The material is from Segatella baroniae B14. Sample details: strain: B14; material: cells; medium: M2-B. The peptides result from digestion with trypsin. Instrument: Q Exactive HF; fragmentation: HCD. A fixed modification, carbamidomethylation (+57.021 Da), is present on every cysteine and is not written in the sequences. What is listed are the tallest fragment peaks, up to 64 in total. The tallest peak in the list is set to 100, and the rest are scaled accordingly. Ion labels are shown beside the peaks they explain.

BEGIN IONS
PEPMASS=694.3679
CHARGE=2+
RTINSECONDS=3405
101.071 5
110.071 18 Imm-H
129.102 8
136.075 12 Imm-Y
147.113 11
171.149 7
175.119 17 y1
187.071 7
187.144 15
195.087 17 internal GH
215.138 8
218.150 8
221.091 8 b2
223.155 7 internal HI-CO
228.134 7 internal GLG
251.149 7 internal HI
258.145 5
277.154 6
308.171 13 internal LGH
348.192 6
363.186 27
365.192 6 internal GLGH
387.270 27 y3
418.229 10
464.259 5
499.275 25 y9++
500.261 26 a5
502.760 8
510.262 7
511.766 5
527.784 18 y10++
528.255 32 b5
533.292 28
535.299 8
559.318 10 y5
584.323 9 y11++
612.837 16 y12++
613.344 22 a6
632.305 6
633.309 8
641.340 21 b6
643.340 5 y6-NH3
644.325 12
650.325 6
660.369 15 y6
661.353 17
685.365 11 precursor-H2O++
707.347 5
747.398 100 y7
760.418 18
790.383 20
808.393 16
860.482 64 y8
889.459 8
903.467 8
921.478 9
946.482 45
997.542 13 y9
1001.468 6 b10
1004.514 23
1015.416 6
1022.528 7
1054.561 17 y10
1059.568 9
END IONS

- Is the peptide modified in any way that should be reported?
  No modification to report.

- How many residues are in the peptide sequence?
  It has 13 residues.

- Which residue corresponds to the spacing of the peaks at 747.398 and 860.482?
  The distance between the peaks is 113.084, which fits the residue mass of leucine or isoleucine (L/I), 113.084.

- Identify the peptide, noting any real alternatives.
  * YGLGHISTGDVLR (prob. 99%)

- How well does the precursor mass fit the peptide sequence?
  Referenced to the computed m/z of 694.3701, the error is -3.1 ppm.

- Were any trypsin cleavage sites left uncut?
  Zero.